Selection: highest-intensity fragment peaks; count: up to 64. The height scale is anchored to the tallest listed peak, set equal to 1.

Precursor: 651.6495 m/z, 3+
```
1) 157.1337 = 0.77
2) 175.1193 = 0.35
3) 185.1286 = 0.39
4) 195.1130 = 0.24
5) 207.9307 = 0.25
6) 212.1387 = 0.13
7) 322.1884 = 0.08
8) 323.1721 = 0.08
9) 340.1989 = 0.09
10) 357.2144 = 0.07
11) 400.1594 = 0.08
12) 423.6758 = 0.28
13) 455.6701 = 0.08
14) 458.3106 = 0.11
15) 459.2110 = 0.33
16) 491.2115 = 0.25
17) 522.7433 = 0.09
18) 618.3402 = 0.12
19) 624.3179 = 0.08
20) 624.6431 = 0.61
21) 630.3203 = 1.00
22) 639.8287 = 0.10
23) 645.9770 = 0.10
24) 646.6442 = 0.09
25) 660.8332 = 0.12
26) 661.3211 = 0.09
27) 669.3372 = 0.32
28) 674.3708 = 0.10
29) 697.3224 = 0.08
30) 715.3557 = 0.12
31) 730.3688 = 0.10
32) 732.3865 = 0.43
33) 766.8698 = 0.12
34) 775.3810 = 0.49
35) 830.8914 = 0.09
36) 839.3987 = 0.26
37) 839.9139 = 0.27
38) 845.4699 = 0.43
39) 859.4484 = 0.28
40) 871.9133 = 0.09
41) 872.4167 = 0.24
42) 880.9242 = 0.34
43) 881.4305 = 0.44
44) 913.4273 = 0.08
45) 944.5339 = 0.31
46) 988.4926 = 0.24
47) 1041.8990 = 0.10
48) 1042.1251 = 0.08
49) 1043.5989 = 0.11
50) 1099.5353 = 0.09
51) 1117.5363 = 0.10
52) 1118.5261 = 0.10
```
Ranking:
#1 KM(ox)QPDQQVVINC(cam)AIVR with a calcium ion in place of two protons (+37.947 Da); the site is not settled | 90%
Taxon: Homo sapiens | Precursor neutral mass: 1951.927 Da
What each peak is: y1 at 175.1193; b2-CH4SO at 212.1387; b3-CH4SO at 340.1989; b7^2+ at 455.6701; y4 at 458.3106; y5 at 618.3402; precursor-CH4SO^3+ at 630.3203; precursor-NH3^3+ at 645.9770; y6-NH3 at 715.3557; y6 at 732.3865; y13-NH3^2+ at 766.8698; y13^2+ at 775.3810; y14-NH3^2+ at 830.8914; y14^2+ at 839.3987; y7 at 845.4699; b15-H2O^2+ at 880.9242; b15-H2O^2+ iso1 at 881.4305; y8 at 944.5339; y9 at 1043.5989

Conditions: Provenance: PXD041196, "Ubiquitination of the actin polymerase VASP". Sample: Homo sapiens. Recorded for this sample: strain: HEK293; material: immunoprecipitated Myc-VASP gel band; genotype: overexpression of Myc-tagged human VASP; treatment: MG-132; dose: 10 µM; time: 1 h; extract: Myc immunoprecipitation. Digest: trypsin. Which instrument and fragmentation? Q Exactive HF and HCD.